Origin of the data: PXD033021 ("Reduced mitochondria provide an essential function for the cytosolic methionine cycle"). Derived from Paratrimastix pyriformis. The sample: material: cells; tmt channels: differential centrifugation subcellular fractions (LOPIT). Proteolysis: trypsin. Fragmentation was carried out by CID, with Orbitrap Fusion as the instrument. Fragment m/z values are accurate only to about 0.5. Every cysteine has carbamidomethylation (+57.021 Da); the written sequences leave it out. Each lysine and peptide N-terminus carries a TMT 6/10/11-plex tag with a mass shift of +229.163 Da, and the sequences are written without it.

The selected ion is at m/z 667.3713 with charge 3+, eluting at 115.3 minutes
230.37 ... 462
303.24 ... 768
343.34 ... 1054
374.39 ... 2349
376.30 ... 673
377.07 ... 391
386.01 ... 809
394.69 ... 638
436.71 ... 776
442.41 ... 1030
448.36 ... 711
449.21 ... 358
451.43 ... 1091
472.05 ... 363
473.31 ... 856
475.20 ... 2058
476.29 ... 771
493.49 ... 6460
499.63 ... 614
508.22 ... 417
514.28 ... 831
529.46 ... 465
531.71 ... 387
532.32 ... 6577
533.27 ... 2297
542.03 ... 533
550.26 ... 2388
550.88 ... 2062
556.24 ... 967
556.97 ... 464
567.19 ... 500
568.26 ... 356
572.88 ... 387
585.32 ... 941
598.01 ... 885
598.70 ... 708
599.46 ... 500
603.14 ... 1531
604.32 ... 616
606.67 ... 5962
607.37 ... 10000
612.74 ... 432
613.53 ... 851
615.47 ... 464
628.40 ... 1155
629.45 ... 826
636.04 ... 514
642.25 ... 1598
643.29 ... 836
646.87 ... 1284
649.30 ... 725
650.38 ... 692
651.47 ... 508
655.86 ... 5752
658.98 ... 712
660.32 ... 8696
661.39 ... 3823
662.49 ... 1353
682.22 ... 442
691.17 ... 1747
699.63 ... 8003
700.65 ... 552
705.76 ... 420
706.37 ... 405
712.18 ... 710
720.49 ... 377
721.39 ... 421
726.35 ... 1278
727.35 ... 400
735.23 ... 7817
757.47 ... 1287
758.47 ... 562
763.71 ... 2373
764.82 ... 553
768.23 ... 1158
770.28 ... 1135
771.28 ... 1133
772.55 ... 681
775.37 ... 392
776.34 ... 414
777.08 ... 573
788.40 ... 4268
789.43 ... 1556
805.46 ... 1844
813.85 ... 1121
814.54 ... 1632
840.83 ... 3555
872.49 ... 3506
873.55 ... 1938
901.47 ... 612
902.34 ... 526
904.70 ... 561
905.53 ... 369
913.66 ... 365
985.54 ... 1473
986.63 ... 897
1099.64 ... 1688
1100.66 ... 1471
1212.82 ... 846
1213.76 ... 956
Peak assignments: y2 at 303.24, b1 at 343.34, y8++ at 394.69, b2 or y9-H2O++ at 442.41, y9++ at 451.43, y4 at 475.20, y4 iso1 at 476.29, b7++ at 493.49, y10++ at 508.22, y5-H2O at 514.28, b3 at 529.46, y5 at 532.32, y5 iso1 at 533.27, b8++ at 550.26, y6-H2O at 585.32, b9-H2O++ at 598.01, b9++ at 606.67, b4 at 628.40, y7 at 660.32, y7 iso1 at 661.39, b11++ at 699.63, b12++ at 735.23, b5 at 757.47, b5 iso1 at 758.47, b13++ at 763.71, y8 at 788.40, y8 iso1 at 789.43, b14++ at 813.85, b6 at 872.49, b6 iso1 at 873.55, y9 at 901.47, b16++ at 913.66, b7 at 985.54, b7 iso1 at 986.63, b8 at 1099.64, b8 iso1 at 1100.66, b9 at 1212.82
Peptide candidates: {"LVSVEDLNLQGAGTAQR": "99%"}
PTMs: only the fixed ones
Elemental formula: C82[13C]4H147N24[15N]O29
Theoretical neutral mass: 1999.0901 Da
Precursor mass error: +1.0 ppm
Explained intensity: 57%
Cleavages seen: 15 of 16
Protein: Vesicle-fusing ATPase (PAPYR_7015, A0ABQ8UGM4)
Position in protein: 653-669
Neutral mass: 1999.092 Da
Stretches of unproven order: V2-S3